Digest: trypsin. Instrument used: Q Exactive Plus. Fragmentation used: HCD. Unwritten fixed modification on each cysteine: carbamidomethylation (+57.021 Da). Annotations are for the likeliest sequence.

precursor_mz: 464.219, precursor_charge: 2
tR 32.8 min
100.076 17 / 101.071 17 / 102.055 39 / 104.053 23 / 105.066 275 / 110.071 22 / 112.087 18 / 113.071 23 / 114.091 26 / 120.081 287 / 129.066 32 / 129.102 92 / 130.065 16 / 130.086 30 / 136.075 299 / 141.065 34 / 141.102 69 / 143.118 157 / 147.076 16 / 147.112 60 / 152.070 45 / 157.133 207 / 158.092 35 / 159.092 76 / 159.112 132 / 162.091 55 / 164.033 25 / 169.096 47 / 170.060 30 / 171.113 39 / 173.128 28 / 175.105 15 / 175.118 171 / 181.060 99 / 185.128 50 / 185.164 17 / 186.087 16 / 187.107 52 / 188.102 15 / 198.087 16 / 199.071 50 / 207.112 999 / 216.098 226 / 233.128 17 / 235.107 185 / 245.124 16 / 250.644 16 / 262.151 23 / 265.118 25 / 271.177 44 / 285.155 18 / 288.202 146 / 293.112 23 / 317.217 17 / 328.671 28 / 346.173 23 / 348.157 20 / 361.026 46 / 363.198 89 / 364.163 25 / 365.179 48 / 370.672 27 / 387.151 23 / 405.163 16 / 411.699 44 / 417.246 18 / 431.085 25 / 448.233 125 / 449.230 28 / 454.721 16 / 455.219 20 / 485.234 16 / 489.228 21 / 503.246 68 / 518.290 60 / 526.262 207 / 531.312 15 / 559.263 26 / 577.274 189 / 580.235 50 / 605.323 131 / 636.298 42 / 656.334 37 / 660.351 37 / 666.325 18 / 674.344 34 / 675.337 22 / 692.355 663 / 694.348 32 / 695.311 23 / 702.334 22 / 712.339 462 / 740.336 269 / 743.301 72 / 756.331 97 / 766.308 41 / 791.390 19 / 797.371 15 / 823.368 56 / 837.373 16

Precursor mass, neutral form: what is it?
From (m/z − 1.00728) × 2 we get 926.423 Da.

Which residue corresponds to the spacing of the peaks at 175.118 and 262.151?
Taking the difference yields 87.033, in agreement with serine (S), residue mass 87.032.

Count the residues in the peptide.
7 residues in total.

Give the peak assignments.
| m/z | ion |
|---|---|
| 101.07 | imm Q |
| 112.09 | imm R-NH3 |
| 136.08 | imm Y |
| 158.09 | y1-NH3 |
| 159.09 | imm W |
| 175.12 | y1 |
| 188.10 | a2 |
| 198.09 | b2-H2O |
| 199.07 | b2-NH3 |
| 216.10 | b2 |
| 245.12 | y2-NH3 |
| 262.15 | y2 |
| 346.17 | y3-NH3 |
| 348.16 | y5-NH3++ |
| 363.20 | y3 |
| 411.70 | y6-H2O++ |
| 526.26 | y4 |
| 695.31 | y5-NH3 |
| 712.34 | y5 |
| 823.37 | y6-NH3 |

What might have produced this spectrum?
SQWYTSR
Estimated probability: 0.98

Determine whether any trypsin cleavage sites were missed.
No missed sites.

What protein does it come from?
Dirigent protein (Mp_3g24140, A0AAF6B485), residues 119 to 125.

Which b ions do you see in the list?
b2.